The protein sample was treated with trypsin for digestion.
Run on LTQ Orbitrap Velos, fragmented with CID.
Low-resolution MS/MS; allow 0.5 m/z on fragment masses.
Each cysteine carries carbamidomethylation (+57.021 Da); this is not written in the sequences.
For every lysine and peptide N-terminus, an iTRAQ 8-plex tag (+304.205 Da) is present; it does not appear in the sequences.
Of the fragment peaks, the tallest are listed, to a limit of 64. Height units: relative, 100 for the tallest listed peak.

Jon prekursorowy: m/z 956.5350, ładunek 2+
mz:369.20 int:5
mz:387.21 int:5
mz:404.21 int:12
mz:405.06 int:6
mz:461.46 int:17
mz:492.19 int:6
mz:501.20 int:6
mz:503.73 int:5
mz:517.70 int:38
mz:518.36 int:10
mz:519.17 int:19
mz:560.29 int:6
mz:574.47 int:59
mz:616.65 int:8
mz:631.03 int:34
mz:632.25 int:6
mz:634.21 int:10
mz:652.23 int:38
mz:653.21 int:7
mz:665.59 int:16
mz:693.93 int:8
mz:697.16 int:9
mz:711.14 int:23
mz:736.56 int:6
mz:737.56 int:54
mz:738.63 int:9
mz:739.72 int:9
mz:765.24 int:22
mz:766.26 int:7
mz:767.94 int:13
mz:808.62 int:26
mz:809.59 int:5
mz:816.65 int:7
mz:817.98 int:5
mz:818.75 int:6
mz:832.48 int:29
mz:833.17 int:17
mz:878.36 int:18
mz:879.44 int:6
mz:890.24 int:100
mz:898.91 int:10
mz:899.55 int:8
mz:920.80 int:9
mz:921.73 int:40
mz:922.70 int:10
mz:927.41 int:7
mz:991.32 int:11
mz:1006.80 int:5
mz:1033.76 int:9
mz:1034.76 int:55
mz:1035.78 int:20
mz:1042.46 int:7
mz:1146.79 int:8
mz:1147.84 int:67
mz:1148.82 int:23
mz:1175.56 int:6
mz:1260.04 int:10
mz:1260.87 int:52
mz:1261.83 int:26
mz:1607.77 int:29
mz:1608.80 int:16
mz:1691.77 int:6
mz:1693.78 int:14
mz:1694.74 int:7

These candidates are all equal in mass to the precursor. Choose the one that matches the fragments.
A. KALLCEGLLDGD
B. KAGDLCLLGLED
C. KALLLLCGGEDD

The answer is KALLLLCGGEDD, option C.

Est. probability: 0.99
Marked peaks: y5 at 492.19, b6²⁺ at 631.03, y6-H2O at 634.21, y6 at 652.23, y6 13C at 653.21, b7²⁺ at 711.14, b1 at 737.56, b1 13C at 738.63, b8²⁺ at 739.72, y7 at 765.24, y7 13C at 766.26, b9²⁺ at 767.94, b2 at 808.62, b2 13C at 809.59, b10²⁺ at 832.48, y8 at 878.36, y8 13C at 879.44, b11²⁺ at 890.24, b3 at 921.73, b3 13C at 922.70, a4 at 1006.80, b4 at 1034.76, b4 13C at 1035.78, b5 at 1147.84, b5 13C at 1148.82, y11 at 1175.56, b6 at 1260.87, b6 13C at 1261.83